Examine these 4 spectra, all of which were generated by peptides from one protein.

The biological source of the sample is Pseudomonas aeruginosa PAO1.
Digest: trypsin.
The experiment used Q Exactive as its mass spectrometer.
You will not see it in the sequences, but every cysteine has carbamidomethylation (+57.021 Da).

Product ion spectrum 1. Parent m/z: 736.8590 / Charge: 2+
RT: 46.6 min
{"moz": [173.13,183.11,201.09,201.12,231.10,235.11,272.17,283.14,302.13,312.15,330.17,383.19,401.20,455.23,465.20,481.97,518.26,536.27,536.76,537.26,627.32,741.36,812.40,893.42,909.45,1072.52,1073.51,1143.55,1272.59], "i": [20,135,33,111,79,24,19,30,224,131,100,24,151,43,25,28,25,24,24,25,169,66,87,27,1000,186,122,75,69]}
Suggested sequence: VTEAYPANPNGSPR
Est. probability: 99%
Ion assignments:
173.13,a2
183.11,b2-H2O
201.09,int(EA)
201.12,b2
231.10,int(TE)
235.11,int(AY)
272.17,y2
283.14,int(PAN)
302.13,int(TEA)
312.15,b3-H2O
330.17,b3
383.19,b4-H2O
401.20,b4
455.23,y9++
465.20,int(TEAY)
536.76,y10++
537.26,y10++ M+1
627.32,y6
741.36,y7
812.40,y8
909.45,y9
1072.52,y10
1143.55,y11
1272.59,y12

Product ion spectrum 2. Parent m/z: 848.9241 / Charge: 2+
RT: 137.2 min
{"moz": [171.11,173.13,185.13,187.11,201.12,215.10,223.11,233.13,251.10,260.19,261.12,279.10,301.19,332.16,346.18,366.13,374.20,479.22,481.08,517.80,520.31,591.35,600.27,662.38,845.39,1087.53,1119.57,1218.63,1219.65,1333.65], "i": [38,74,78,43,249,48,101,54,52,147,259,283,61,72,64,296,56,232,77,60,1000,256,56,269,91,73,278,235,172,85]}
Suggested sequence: LSYDVNDDIAAPYIK
Est. probability: 99%
Ion assignments:
173.13,a2
185.13,int(IA)
187.11,int(DV-CO)
201.12,b2
215.10,int(DV)
223.11,int(SY-CO)
233.13,int(PY-CO)
251.10,int(SY)
260.19,y2
261.12,int(PY)
279.10,int(YD)
332.16,int(APY)
346.18,b3-H2O
366.13,int(SYD)
374.20,int(PYI)
479.22,b4
520.31,y4
591.35,y5
662.38,y6
1119.57,y10
1218.63,y11
1333.65,y12

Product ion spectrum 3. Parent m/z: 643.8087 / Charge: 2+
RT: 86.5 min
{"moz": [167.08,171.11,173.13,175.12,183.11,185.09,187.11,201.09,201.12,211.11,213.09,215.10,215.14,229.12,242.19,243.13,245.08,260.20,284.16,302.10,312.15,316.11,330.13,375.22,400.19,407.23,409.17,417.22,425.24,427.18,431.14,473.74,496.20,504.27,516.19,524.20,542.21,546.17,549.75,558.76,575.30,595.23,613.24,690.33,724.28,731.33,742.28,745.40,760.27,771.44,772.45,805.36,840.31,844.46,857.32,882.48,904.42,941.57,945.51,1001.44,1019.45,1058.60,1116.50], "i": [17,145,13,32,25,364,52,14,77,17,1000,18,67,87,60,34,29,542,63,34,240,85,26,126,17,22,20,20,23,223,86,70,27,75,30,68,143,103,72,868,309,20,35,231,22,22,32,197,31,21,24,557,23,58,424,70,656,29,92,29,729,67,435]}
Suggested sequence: AVPDVDDAEDLK
Est. probability: 99%
Ion assignments:
171.11,b2
185.09,int(PD-CO)
187.11,int(DV-CO)
201.09,int(AE)
201.12,int(DL-CO)
213.09,int(PD)
215.10,int(DV)
229.12,int(DL)
242.19,y2-H2O
245.08,int(ED)
260.20,y2
302.10,int(DDA)
312.15,int(VPD)
316.11,int(DAE)
330.13,int(DVD)
375.22,y3
427.18,int(PDVD)
431.14,int(DDAE)
504.27,y4
542.21,int(PDVDD)
549.75,y10-H2O++
558.76,y10++
575.30,y5
613.24,int(PDVDDA)
690.33,y6
805.36,y7
904.42,y8
1001.44,y9-H2O
1019.45,y9
1116.50,y10

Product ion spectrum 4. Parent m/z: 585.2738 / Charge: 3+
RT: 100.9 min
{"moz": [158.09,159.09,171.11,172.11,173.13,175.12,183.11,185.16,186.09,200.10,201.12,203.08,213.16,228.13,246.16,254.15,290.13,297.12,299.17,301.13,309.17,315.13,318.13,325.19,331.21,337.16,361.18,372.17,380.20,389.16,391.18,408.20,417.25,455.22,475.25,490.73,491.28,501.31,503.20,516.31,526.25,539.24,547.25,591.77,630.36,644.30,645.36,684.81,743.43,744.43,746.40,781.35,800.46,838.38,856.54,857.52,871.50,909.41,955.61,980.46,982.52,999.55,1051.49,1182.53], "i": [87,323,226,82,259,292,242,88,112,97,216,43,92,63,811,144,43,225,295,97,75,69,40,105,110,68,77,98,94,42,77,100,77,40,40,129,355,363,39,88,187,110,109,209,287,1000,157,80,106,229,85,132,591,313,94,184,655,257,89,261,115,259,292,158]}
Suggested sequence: LSANWMAAAGHPGEDAR
Est. probability: 99%
Ion assignments:
158.09,y1-NH3
159.09,imm. W
173.13,a2
175.12,y1
183.11,b2-H2O
186.09,int(AN)
200.10,int(AAG)
201.12,b2
203.08,int(MA)
246.16,y2
254.15,b3-H2O
290.13,int(WM-CO)
301.13,int(NW)
318.13,int(WM)
337.16,int(AAGH)
361.18,y3
372.17,int(ANW)
389.16,int(WMA)
391.18,y7++
490.73,y10++
503.20,int(ANWM)
526.25,y11++
547.25,y5
591.77,y12++
644.30,y6
684.81,y13++
781.35,y7
838.38,y8
909.41,y9
980.46,y10
1051.49,y11
1182.53,y12

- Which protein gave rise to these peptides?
  Phosphoribosylformylglycinamidine synthase (purL, Q9HXN2).

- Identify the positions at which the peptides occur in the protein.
  LSANWMAAAGHPGEDAR (734-750), AVPDVDDAEDLK (853-864), LSYDVNDDIAAPYIK (1024-1038), VTEAYPANPNGSPR (1232-1245).

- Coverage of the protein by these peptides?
  Of the 1298 residues in the protein, the peptides cover 58, or 4%.